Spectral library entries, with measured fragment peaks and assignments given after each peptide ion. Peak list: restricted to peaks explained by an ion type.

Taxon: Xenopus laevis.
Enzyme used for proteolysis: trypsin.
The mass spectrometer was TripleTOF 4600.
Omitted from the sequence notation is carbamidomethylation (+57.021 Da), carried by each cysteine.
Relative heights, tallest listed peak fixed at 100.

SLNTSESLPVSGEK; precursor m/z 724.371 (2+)
{216.099, 9%} (NT internal); {315.165, 9%} (b3); {420.213, 21%} (y4); {470.232, 10%} (PVSGE internal); {598.323, 9%} (y6-H2O); {614.288, 7%} (b6-H2O); {616.334, 100%} (y6); {729.424, 22%} (y7); {816.451, 34%} (y8); {945.497, 36%} (y9);
{1032.549, 50%} (y10); {1115.579, 9%} (b11); {1133.580, 24%} (y11); {1229.603, 22%} (y12-H2O)
Assignment confidence: 99%

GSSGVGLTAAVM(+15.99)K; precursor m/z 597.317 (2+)
{244.128, 23%} (SGV internal); {289.119, 22%} (b4); {294.150, 28%} (y2); {370.172, 23%} (b5-H2O); {393.216, 28%} (y3); {516.286, 14%} (y11-H2O 2+); {535.281, 53%} (y5); {572.341, 52%} (y6-CH4SO); {588.303, 19%} (parent-H2O 2+); {636.341, 66%} (y6);
{742.445, 32%} (y8-CH4SO); {806.454, 100%} (y8); {905.506, 23%} (y9)
Assignment confidence: 99%

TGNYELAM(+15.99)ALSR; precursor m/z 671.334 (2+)
{262.156, 32%} (y2); {273.117, 44%} (b3); {375.240, 19%} (y3); {418.182, 19%} (b4-H2O); {446.276, 20%} (y4); {548.196, 26%} (b5-NH3); {565.219, 13%} (b5); {593.304, 32%} (y5); {600.349, 82%} (y6-CH4SO); {664.358, 84%} (y6);
{777.434, 100%} (y7); {842.484, 52%} (y8-CH4SO); {906.484, 63%} (y8); {1005.538, 58%} (y9-CH4SO); {1069.550, 38%} (y9)
Assignment confidence: 99%